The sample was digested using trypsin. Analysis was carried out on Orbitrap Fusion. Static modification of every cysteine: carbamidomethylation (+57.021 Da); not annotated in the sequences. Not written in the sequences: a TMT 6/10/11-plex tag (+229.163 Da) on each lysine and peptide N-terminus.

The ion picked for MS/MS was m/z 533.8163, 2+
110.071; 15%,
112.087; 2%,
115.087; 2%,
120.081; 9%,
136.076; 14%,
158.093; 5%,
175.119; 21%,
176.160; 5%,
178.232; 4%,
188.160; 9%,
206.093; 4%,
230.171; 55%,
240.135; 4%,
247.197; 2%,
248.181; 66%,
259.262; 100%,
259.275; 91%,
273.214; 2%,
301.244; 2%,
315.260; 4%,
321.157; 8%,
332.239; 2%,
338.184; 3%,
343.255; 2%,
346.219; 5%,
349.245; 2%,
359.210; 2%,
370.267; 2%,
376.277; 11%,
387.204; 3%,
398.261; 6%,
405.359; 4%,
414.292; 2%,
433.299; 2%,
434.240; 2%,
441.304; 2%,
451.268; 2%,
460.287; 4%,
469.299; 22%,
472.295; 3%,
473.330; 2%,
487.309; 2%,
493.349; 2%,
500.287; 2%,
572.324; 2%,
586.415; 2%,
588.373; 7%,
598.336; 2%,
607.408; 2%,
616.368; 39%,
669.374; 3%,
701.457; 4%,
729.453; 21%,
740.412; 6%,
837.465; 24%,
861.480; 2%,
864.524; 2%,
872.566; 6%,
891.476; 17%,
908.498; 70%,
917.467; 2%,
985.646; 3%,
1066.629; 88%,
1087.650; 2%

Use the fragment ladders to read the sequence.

From precursor m/z 533.8163 and charge 2+, the neutral mass comes to 1065.618 Da.

Here is the y series, read from the C-terminus and starting from water plus a proton (19.018):
y1 175.119: +156.101 = R
y2 338.184: +163.065 = Y
y3 451.268: +113.084 = L/I
y4 598.336: +147.068 = F
y5 669.374: +71.038 = A
y6 740.412: +71.038 = A
Spacing between the final y ion and MH+: 326.21 = P with the terminal +229.16

Beginning at a proton (1.007), read the b ions from the N-terminus:
b2 398.261: +397.254 = possibly A + P, after taking off the terminal +229.16
b3 469.299: +71.038 = A
b4 616.368: +147.069 = F
b5 729.453: +113.085 = L/I
Subtract the last b ion from the whole peptide (MH+, less water): 319.16 = possibly R + Y

The matching peptide is PAAFLYR; 1065.617 Da is its calculated mass. Note that the steps do not separate L from I.

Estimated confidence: 99%
Matched peaks: 112.087: immonium R-NH3, 120.081: immonium F, 136.076: immonium Y, 158.093: y1-NH3, 175.119: y1, 230.171: whole tag, 321.157: y2-NH3, 338.184: y2, 370.267: a2, 398.261: b2, 434.240: y3-NH3, 441.304: a3, 451.268: y3, 469.299: b3, 588.373: a4, 598.336: y4, 616.368: b4, 669.374: y5, 701.457: a5, 729.453: b5, 740.412: y6, 1066.629: p